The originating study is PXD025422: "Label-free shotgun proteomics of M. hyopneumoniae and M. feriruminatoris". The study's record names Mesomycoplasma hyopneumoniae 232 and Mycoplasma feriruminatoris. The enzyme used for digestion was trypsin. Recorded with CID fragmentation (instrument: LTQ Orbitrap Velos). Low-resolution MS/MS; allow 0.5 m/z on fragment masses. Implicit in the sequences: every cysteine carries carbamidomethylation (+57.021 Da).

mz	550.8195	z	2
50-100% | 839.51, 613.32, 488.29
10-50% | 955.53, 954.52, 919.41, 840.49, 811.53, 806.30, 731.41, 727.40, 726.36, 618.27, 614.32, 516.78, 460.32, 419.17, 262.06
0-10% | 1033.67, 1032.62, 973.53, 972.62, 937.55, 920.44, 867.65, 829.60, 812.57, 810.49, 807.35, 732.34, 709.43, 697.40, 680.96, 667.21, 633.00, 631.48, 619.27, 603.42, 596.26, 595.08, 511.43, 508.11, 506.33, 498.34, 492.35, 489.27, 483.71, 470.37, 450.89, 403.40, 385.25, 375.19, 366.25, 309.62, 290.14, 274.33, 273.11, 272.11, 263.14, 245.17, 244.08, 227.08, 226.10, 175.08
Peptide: RDILDLIDK
P(correct): 0.99
Alternatives: none
PTMs: none; Formula: C48H85N13O16; Matched intensity: 62%; Bonds covered: 7 of 8; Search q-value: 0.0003; Source protein: DNA polymerase III, beta chain (dnaN, Q602E8); Location: 260-268; Taxon: Mesomycoplasma hyopneumoniae
Matched peaks:
262.06: y2
272.11: b2
375.19: y3
385.25: b3
488.29: y4
489.27: y4 iso1
498.34: b4
603.42: y5
613.32: b5
614.32: b5 iso1
709.43: b6-NH3
726.36: b6
727.40: b6 iso1
811.53: y7-H2O or a7
829.60: y7
839.51: b7
840.49: b7 iso1
937.55: b8-NH3
954.52: b8
955.53: b8 iso1